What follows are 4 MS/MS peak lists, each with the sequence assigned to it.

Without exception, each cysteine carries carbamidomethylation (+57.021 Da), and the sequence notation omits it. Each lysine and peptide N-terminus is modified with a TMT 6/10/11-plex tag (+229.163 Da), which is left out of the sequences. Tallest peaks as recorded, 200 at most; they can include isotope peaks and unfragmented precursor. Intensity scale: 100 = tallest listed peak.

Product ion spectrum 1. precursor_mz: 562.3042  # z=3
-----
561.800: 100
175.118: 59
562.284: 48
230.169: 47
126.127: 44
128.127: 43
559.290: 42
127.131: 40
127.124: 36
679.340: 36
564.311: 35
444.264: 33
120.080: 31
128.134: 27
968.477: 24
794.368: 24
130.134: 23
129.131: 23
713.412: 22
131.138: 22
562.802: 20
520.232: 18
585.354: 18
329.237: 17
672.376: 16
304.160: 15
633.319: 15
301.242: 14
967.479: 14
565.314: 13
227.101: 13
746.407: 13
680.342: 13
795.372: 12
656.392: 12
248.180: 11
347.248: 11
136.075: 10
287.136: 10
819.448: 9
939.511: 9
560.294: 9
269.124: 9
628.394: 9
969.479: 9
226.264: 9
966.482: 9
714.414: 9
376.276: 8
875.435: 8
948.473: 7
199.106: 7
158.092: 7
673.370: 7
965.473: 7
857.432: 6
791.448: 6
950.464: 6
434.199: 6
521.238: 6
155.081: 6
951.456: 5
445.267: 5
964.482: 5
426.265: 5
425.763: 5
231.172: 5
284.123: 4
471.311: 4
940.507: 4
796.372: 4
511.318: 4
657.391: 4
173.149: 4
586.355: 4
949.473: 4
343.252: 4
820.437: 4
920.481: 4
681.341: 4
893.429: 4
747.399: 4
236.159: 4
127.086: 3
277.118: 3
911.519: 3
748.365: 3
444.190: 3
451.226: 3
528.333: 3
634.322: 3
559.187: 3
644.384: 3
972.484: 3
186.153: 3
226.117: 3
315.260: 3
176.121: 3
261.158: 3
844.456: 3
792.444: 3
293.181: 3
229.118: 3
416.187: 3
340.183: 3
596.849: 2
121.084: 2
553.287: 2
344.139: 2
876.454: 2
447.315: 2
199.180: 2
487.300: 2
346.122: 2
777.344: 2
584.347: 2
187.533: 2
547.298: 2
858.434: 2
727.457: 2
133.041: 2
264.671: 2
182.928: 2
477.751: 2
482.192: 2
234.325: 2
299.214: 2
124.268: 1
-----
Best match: LQGGAGPELISEER
Match confidence: near certain, 99%
Other possibilities: none in contention
Fragment ions:
m/z 175.118: y1 +R
m/z 304.160: y2 +E
m/z 520.232: y4 +SE
m/z 633.319: y5 +I
m/z 746.407: y6 +L
m/z 875.435: y7 +E
m/z 972.484: y8 +P
m/z 343.252: b1 +L
m/z 471.311: b2 +Q
m/z 528.333: b3 +G
m/z 585.354: b4 +G
m/z 656.392: b5 +A
m/z 713.412: b6 +G
m/z 939.511: b8 +PE
m/z 158.092: y1-NH3
m/z 287.136: y2-NH3
m/z 857.432: y7-H2O
m/z 477.751: y8-H2O^2
m/z 315.260: a1
m/z 628.394: a5
m/z 226.117: internal-AGP
m/z 284.123: internal-GPE
m/z 340.183: internal-PEL
m/z 346.122: internal-SEE
m/z 230.169: cleaved tag
m/z 126.127: reporter
m/z 127.124: reporter
m/z 127.131: reporter
m/z 128.127: reporter
m/z 128.134: reporter
m/z 129.131: reporter
m/z 130.134: reporter
m/z 131.138: reporter
m/z 176.121: y1 M+1
m/z 231.172: cleaved tag M+1
m/z 521.238: y4 M+1
m/z 586.355: b4 M+1
m/z 634.322: y5 M+1
m/z 657.391: b5 M+1
m/z 714.414: b6 M+1
m/z 858.434: y7-H2O M+1
m/z 940.507: b8 M+1

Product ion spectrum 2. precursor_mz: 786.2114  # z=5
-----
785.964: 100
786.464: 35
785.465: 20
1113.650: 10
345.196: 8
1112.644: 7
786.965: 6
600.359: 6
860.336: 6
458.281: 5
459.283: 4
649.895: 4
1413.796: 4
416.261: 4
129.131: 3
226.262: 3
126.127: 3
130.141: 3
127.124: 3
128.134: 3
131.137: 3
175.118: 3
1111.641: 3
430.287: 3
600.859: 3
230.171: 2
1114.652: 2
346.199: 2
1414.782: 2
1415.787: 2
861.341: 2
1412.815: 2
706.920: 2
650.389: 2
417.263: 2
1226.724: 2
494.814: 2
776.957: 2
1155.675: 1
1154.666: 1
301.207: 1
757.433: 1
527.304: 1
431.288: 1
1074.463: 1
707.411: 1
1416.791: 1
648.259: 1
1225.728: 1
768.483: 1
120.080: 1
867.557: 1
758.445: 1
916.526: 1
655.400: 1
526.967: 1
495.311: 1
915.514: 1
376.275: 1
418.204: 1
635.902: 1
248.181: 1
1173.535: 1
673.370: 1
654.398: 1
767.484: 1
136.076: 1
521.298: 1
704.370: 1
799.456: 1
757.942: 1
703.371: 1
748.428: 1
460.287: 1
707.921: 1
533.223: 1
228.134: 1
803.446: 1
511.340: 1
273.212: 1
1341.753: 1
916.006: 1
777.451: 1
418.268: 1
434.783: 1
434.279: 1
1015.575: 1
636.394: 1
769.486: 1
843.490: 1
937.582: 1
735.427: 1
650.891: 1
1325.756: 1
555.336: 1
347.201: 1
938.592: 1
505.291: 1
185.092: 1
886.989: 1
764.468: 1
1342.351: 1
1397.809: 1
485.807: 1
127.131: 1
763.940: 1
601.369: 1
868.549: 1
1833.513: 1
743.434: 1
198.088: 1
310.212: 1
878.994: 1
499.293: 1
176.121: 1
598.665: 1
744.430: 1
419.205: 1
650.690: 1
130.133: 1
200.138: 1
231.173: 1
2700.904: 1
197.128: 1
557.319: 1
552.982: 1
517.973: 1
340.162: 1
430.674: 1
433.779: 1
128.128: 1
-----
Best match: KINSSPNVNTTASGVEDLNIIQVTIPDDDNER
Match confidence: very likely, 90%
Other possibilities: none in contention
Fragment ions:
m/z 175.118: y1 +R
m/z 418.204: y3 +NE
m/z 533.223: y4 +D
m/z 648.259: y5 +D
m/z 860.336: y7 +PD
m/z 430.674: y7^2
m/z 1074.463: y9 +TI
m/z 1173.535: y10 +V
m/z 494.814: b5^2
m/z 600.359: b7^2 +PN
m/z 649.895: b8^2 +V
m/z 1412.815: b9 +N
m/z 706.920: b9^2
m/z 757.433: b10^2 +T
m/z 843.490: b12^2 +TA
m/z 886.989: b13^2 +S
m/z 915.514: b14^2 +G
m/z 485.807: b5-H2O^2
m/z 748.428: b10-H2O^2
m/z 799.456: b11-NH3^2
m/z 230.171: cleaved tag
m/z 126.127: reporter
m/z 127.124: reporter
m/z 127.131: reporter
m/z 128.128: reporter
m/z 128.134: reporter
m/z 129.131: reporter
m/z 130.133: reporter
m/z 130.141: reporter
m/z 131.137: reporter
m/z 176.121: y1 M+1
m/z 231.173: cleaved tag M+1
m/z 419.205: y3 M+1
m/z 495.311: b5^2 M+1
m/z 600.859: b7^2 M+1
m/z 757.942: b10^2 M+1
m/z 758.445: b10^2 M+2
m/z 861.341: y7 M+1

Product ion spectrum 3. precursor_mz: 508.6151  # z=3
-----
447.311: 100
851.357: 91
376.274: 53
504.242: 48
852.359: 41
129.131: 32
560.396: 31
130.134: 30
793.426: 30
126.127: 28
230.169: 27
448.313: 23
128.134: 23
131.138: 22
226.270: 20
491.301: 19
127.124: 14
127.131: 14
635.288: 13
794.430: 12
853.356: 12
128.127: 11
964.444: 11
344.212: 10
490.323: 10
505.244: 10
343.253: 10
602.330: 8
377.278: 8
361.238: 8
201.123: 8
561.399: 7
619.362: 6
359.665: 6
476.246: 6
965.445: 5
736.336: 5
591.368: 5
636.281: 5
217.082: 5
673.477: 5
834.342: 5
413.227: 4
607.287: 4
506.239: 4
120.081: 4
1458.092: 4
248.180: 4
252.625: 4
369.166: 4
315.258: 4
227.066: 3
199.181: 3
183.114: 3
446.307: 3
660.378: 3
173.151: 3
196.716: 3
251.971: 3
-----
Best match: NCMTDLLAK
Match confidence: near certain, 99%
Other possibilities: none in contention
Fragment ions:
m/z 376.274: y1 +K
m/z 447.311: y2 +A
m/z 560.396: y3 +L
m/z 673.477: y4 +L
m/z 344.212: b1 +N
m/z 504.242: b2 +C
m/z 635.288: b3 +M
m/z 736.336: b4 +T
m/z 851.357: b5 +D
m/z 964.444: b6 +L
m/z 476.246: a2
m/z 607.287: a3
m/z 217.082: internal-TD
m/z 230.169: cleaved tag
m/z 126.127: reporter
m/z 127.124: reporter
m/z 127.131: reporter
m/z 128.127: reporter
m/z 128.134: reporter
m/z 129.131: reporter
m/z 130.134: reporter
m/z 131.138: reporter
m/z 377.278: y1 M+1
m/z 448.313: y2 M+1
m/z 505.244: b2 M+1
m/z 561.399: y3 M+1
m/z 852.359: b5 M+1
m/z 853.356: b5 M+2
m/z 965.445: b6 M+1

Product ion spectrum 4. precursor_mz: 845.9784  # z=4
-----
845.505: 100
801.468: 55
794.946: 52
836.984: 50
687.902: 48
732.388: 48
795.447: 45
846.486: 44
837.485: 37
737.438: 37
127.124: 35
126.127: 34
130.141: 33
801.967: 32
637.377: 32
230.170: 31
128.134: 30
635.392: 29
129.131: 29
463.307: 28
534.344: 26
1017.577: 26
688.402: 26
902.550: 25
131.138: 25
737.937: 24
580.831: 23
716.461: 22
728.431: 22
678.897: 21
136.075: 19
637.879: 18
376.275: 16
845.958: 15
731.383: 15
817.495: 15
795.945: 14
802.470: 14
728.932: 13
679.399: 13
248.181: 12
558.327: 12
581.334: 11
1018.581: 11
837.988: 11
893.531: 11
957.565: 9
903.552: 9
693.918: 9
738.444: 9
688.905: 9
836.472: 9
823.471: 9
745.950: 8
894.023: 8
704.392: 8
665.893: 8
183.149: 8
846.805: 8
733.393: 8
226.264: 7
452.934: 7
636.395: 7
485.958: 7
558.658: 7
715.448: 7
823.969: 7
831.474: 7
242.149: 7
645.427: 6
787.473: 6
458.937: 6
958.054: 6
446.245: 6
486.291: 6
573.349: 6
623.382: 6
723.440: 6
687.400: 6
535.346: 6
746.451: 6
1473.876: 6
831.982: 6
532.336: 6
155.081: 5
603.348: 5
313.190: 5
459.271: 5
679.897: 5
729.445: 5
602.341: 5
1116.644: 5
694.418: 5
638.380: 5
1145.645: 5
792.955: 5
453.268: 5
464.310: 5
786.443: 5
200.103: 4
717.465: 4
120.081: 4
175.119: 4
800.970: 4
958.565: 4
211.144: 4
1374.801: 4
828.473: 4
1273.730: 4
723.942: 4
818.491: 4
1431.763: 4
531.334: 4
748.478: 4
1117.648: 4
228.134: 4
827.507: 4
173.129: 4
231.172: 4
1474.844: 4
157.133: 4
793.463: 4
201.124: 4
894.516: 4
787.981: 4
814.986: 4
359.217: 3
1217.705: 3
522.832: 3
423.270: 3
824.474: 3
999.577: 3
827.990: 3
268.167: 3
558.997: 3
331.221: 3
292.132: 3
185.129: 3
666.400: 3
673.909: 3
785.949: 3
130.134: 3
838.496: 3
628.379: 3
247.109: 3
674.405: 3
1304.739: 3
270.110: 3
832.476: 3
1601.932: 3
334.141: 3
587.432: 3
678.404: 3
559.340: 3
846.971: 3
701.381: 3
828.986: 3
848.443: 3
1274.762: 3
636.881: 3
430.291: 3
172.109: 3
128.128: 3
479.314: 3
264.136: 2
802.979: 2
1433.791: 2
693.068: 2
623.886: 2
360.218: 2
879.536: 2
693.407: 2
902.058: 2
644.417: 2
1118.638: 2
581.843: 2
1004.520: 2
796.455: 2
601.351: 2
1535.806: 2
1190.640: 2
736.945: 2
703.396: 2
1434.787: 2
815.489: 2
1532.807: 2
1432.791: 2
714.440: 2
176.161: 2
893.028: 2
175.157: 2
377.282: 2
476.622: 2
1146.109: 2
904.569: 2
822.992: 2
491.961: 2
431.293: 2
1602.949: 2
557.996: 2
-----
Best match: KLQESTQTVQALQYSTVDGPLTASK
Match confidence: near certain, 99%
Other possibilities: none in contention
Fragment ions:
m/z 376.275: y1 +K
m/z 463.307: y2 +S
m/z 534.344: y3 +A
m/z 635.392: y4 +T
m/z 748.478: y5 +L
m/z 423.270: y6^2 +P
m/z 902.550: y7 +G
m/z 1017.577: y8 +D
m/z 1116.644: y9 +V
m/z 1217.705: y10 +T
m/z 1304.739: y11 +S
m/z 587.432: b1 +K
m/z 479.314: b4^2 +LQE
m/z 522.832: b5^2 +S
m/z 573.349: b6^2 +T
m/z 637.377: b7^2 +Q
m/z 1374.801: b8 +T
m/z 687.902: b8^2
m/z 1473.876: b9 +V
m/z 737.438: b9^2
m/z 1601.932: b10 +Q
m/z 801.468: b10^2
m/z 836.984: b11^2 +A
m/z 893.531: b12^2 +L
m/z 957.565: b13^2 +Q
m/z 827.507: y6-H2O
m/z 999.577: y8-H2O
m/z 628.379: b7-H2O^2
m/z 678.897: b8-H2O^2
m/z 728.431: b9-H2O^2
m/z 792.955: b10-NH3^2
m/z 827.990: b11-H2O^2
m/z 828.473: b11-NH3^2
m/z 155.081: internal-GP
m/z 157.133: internal-AL-CO
m/z 172.109: internal-QA-CO
m/z 173.129: internal-TV-CO
m/z 183.149: internal-PL-CO
m/z 185.129: internal-AL
m/z 200.103: internal-QA
m/z 201.124: internal-TV
m/z 211.144: internal-PL
m/z 228.134: internal-VQ
m/z 242.149: internal-LQ
m/z 264.136: internal-QY-CO
m/z 268.167: internal-GPL
m/z 270.110: internal-DGP
m/z 292.132: internal-QY
m/z 313.190: internal-QAL
m/z 136.075: immonium Y
m/z 230.170: cleaved tag
m/z 126.127: reporter
m/z 127.124: reporter
m/z 128.128: reporter
m/z 128.134: reporter
m/z 129.131: reporter
m/z 130.134: reporter
m/z 130.141: reporter
m/z 131.138: reporter
m/z 231.172: cleaved tag M+1
m/z 377.282: y1 M+1
m/z 464.310: y2 M+1
m/z 535.346: y3 M+1
m/z 636.395: y4 M+1
m/z 637.879: b7^2 M+1
m/z 638.380: b7^2 M+2
m/z 679.399: b8-H2O^2 M+1
m/z 679.897: b8-H2O^2 M+2
m/z 688.402: b8^2 M+1
m/z 688.905: b8^2 M+2
m/z 728.932: b9-H2O^2 M+1
m/z 737.937: b9^2 M+1
m/z 738.444: b9^2 M+2
m/z 793.463: b10-NH3^2 M+1
m/z 801.967: b10^2 M+1
m/z 802.470: b10^2 M+2
m/z 837.485: b11^2 M+1
m/z 837.988: b11^2 M+2
m/z 838.496: b11^2 M+3
m/z 903.552: y7 M+1
m/z 1018.581: y8 M+1
m/z 1117.648: y9 M+1
m/z 1602.949: b10 M+1

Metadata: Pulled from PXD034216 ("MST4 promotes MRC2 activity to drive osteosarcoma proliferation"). In terms of species, the sample is from Homo sapiens. Protein cleavage by trypsin. How were the spectra acquired? On Orbitrap Fusion, using HCD.